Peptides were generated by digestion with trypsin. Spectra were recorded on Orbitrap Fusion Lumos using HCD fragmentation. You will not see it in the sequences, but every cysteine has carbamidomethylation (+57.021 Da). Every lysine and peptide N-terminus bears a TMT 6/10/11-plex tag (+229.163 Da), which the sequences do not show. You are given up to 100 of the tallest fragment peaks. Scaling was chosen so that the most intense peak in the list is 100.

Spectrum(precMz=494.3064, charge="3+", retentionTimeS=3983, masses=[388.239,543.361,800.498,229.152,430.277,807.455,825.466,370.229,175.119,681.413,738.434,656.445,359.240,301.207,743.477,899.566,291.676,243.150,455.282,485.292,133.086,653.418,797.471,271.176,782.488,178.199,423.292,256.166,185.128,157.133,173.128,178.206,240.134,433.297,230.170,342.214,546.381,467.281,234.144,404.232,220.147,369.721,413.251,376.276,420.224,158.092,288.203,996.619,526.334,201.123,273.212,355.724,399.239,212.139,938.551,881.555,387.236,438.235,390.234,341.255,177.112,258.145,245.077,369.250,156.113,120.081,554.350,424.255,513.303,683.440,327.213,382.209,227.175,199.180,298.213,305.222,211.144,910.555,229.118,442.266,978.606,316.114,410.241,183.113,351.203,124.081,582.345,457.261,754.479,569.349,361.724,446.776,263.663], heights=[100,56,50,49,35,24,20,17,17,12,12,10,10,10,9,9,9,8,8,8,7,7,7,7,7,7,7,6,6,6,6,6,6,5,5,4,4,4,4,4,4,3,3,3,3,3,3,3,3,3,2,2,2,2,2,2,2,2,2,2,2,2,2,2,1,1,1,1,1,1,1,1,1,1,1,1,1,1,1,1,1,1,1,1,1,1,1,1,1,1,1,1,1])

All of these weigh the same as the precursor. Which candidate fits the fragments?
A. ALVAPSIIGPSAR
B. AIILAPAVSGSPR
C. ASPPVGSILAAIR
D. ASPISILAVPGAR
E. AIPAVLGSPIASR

The answer is C, ASPPVGSILAAIR. Matched b and y ions: 3 for A, 2 for B, 18 for C, 7 for D and 2 for E.

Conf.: very strong
Peak labels:
y1: 175.12
y2: 288.20
y3: 359.24
y4: 430.28
y5: 543.36
y6: 656.45
y7: 743.48
y8: 800.50
y9: 899.57
y10: 996.62
b1: 301.21
b2: 388.24
b3: 485.29
b4: 582.35
b5: 681.41
b6: 738.43
b7: 825.47
b8: 938.55
y1-17: 158.09
y2-17: 271.18
y3-17: 342.21
y4-17: 413.25
y5-17: 526.33
y8-18: 782.49
y9-18: 881.56
y10-18: 978.61
b2-18: 370.23
b3-18: 467.28
b7-18: 807.46
a1: 273.21
a4: 554.35
a5: 653.42
a7: 797.47
a8: 910.56
internal-LA-28: 157.13
internal-SI-28: 173.13
internal-SI-18: 183.11
internal-LA: 185.13
internal-IL-28: 199.18
internal-SI: 201.12
internal-IL: 227.18
internal-GSI-18: 240.13
internal-LAA: 256.17
internal-GSI: 258.15
internal-ILA: 298.21
internal-PPVG: 351.20
internal-ILAA: 369.25
internal-PPVGS: 438.24
cleaved tag: 230.17